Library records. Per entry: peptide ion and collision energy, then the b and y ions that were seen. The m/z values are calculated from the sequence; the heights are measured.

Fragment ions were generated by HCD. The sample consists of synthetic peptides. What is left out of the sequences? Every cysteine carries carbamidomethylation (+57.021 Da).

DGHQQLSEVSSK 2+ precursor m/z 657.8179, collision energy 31
[
- 147.1128:47 = y1
- 234.1448:31 = y2
- 310.1146:64 = b3
- 321.1768:49 = y3
- 420.2453:21 = y4
- 438.1732:39 = b4
- 566.2318:28 = b5
- 571.7936:100 = y10^2
- 600.3044:30 = y11^2
- 636.3199:31 = y6
- 679.3158:29 = b6
- 749.4039:21 = y7
- 877.4625:37 = y8
- 895.3904:27 = b8
- 994.4589:20 = b9
- 1005.5211:40 = y9
]

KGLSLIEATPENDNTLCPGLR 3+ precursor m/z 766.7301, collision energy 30
[
- 175.1190:11 = y1
- 186.1237:1 = b2
- 221.6423:3 = y4^2
- 288.2030:3 = y2
- 299.2078:3 = b3
- 301.6576:6 = y5^2
- 306.7076:1 = b6^2
- 345.2245:5 = y3
- 358.1996:1 = y6^2
- 371.2289:5 = b7^2
- 386.2398:2 = b4
- 406.7475:4 = b8^2
- 442.2773:100 = y4
- 499.3239:10 = b5
- 580.2798:1 = y10^2
- 602.3079:74 = y5
- 612.4079:23 = b6
- 693.3275:39 = y12^2
- 715.3920:51 = y6
- 741.4505:19 = b7
- 741.8754:2 = b14^2
- 743.8514:4 = y13^2
- 792.3992:10 = b15^2
- 812.4876:30 = b8
- 816.4396:23 = y7
- 913.5353:75 = b9
- 930.4825:19 = y8
- 1045.5095:11 = y9
- 1139.6306:10 = b11
- 1159.5525:15 = y10
- 1253.6736:3 = b12
- 1288.5950:4 = y11
- 1385.6478:8 = y12
- 1482.7434:2 = b14
]

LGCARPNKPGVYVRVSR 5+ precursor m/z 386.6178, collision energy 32
[
- 171.1128:2 = b2
- 175.1190:12 = y1
- 181.1133:1 = y3^2
- 259.1639:1 = y4^2
- 262.1510:2 = y2
- 279.6445:1 = b5^2
- 308.6981:2 = y5^2
- 331.1435:1 = b3
- 344.8698:43 = y9^3
- 361.2194:4 = y3
- 387.5681:1 = y10^3
- 390.2298:7 = y6^2
- 425.5825:1 = y11^3
- 439.7640:7 = y7^2
- 457.9334:2 = y12^3
- 468.2747:48 = y8^2
- 509.9671:4 = y13^3
- 516.8011:100 = y9^2
- 533.6461:35 = y14^3
- 580.8486:2 = y10^2
- 586.9897:2 = y15^3
- 616.3889:1 = y5
- 637.8701:1 = y11^2
- 686.3964:4 = y12^2
- 764.4470:1 = y13^2
- 779.4523:1 = y6
- 878.5207:1 = y7
- 935.5421:1 = y8
- 1032.5948:1 = y9
]

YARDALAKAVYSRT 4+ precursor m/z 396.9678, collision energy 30
[
- 120.0655:7 = y1
- 235.1077:3 = b2
- 253.6215:8 = b4^2
- 263.6346:3 = y4^2
- 276.1666:4 = y2
- 289.1401:1 = b5^2
- 313.1689:1 = y5^2
- 363.1987:46 = y3
- 412.7349:17 = y7^2
- 445.2481:2 = b8^2
- 448.2534:16 = y8^2
- 450.9211:4 = y12^3
- 474.6002:51 = y13^3
- 480.7667:14 = b9^2
- 504.7955:5 = y9^2
- 506.2358:9 = b4
- 526.2620:100 = y4
- 530.3009:7 = b10^2
- 540.3140:2 = y10^2
- 577.2729:21 = b5
- 625.3304:52 = y5
- 690.3569:5 = b6
- 696.3675:82 = y6
- 733.3992:3 = b13^2
- 761.3940:12 = b7
- 824.4625:6 = y7
- 895.4996:4 = y8
]

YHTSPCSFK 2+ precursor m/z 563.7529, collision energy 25
[
- 147.1128:16 = y1
- 301.1295:100 = b2
- 482.2213:48 = y8^2
- 725.3287:33 = y6
- 826.3763:98 = y7
]

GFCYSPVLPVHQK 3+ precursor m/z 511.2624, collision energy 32
[
- 147.1128:5 = y1
- 205.0972:12 = b2
- 275.1714:6 = y2
- 304.6794:17 = y5^2
- 361.2214:5 = y6^2
- 365.1278:9 = b3
- 412.2303:24 = y3
- 459.2820:15 = y8^2
- 502.7980:2 = y9^2
- 608.3515:100 = y5
- 615.2231:7 = b5
- 712.2759:4 = b6
- 721.4355:29 = y6
- 737.8792:1 = y12^2
- 811.3444:9 = b7
- 820.5040:6 = y7
- 917.5567:26 = y8
- 1004.5887:15 = y9
]

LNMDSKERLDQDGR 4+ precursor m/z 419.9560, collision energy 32
[
- 175.1190:13 = y1
- 228.1343:12 = b2
- 232.1404:81 = y2
- 238.1166:2 = y4^2
- 347.1674:11 = y3
- 372.8634:6 = y9^3
- 401.8741:21 = y10^3
- 430.2227:17 = y7^2
- 440.2164:12 = y11^3
- 444.2188:3 = b11^3
- 475.2259:34 = y4
- 483.8965:21 = y12^3
- 494.7440:66 = y8^2
- 521.9108:6 = y13^3
- 558.7914:19 = y9^2
- 590.2529:9 = y5
- 602.3074:75 = y10^2
- 659.8209:100 = y11^2
- 703.3369:5 = y6
- 725.3412:25 = y12^2
]

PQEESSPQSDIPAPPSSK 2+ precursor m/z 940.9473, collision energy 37
[
- 147.1128:3 = y1
- 226.1186:32 = b2
- 234.1448:7 = y2
- 321.1768:3 = y3
- 355.1612:15 = b3
- 418.2296:17 = y4
- 484.2038:9 = b4
- 515.2824:100 = y5
- 571.2358:4 = b5
- 586.3195:5 = y6
- 658.2679:4 = b6
- 683.3723:24 = y7
- 796.4564:5 = y8
- 1085.4382:3 = b10
- 1223.6266:7 = y12
]

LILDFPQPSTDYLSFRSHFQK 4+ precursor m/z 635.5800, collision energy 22
[
- 147.1128:2 = y1
- 227.1754:21 = b2
- 340.2595:2 = b3
- 455.2864:3 = b4
- 571.6179:34 = y14^3
- 602.3548:18 = b5
- 646.6550:14 = y16^3
- 656.8435:2 = y10^2
- 695.6778:8 = y17^3
- 699.4076:6 = b6
- 714.3569:3 = y11^2
- 764.8808:8 = y12^2
- 771.7148:19 = y19^3
- 808.3968:6 = y13^2
- 809.4095:2 = y20^3
- 827.4662:6 = b7
- 856.9232:100 = y14^2
- 969.4789:5 = y16^2
]

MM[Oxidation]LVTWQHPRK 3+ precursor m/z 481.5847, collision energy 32
[
- 147.1128:19 = y1
- 269.1664:8 = y4^2
- 279.0832:51 = b2
- 303.2139:7 = y2
- 333.1957:3 = y5^2
- 392.1672:13 = b3
- 400.2667:100 = y3
- 426.2354:22 = y6^2
- 476.7592:75 = y7^2
- 491.2356:2 = b4
- 526.2934:48 = y8^2
- 537.3256:68 = y4
- 570.7701:32 = b9^2
- 582.8354:66 = y9^2
- 656.3531:25 = y10^2
- 665.3842:42 = y5
- 851.4635:28 = y6
- 952.5112:51 = y7
- 1051.5796:12 = y8
- 1140.5328:2 = b9
- 1164.6637:2 = y9
]

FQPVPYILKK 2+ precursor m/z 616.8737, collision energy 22
[
- 147.1128:1 = y1
- 276.1343:66 = b2
- 373.1870:1 = b3
- 381.2496:1 = y6^2
- 472.2554:3 = b4
- 479.3102:24 = y8^2
- 543.3395:2 = y9^2
- 761.4920:13 = y6
- 860.5604:1 = y7
- 957.6132:100 = y8
]